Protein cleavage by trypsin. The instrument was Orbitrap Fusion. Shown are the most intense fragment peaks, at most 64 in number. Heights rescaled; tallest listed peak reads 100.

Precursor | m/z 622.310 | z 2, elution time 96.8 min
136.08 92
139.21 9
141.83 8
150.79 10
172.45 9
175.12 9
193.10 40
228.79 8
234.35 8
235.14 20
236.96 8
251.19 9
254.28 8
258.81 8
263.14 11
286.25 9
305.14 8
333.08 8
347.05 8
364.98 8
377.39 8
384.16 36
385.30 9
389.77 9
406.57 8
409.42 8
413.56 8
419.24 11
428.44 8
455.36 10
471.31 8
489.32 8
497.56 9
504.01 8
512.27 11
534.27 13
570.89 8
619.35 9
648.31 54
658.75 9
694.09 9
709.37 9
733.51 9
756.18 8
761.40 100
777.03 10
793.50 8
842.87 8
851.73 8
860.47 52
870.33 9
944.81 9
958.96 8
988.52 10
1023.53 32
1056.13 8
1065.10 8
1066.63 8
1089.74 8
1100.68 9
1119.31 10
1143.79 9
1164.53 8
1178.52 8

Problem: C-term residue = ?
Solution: R (arginine).

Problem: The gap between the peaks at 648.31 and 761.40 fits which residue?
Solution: The peaks are 113.09 apart, matching leucine or isoleucine (L/I) with residue mass 113.08.

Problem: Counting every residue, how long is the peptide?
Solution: Its length is 10 residues.

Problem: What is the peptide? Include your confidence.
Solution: GYYVLNDMLR
Match probability: 99%

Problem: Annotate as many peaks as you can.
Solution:
Y immonium 136.08
y1 175.12
a2 193.10
int(YV-28) 235.14
int(YV) 263.14
b3 384.16
y3 419.24
y8^2 512.27
y4 534.27
y5 648.31
y6 761.40
y7 860.47
y8 1023.53

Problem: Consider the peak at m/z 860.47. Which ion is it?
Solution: mz=860.47; ion=y7; description=the last 7 residues (VLNDMLR), charge 1+

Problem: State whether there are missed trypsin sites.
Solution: Zero.

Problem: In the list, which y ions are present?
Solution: y1, y3, y4, y5, y6, y7 and y8.

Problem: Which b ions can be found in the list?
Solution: b3.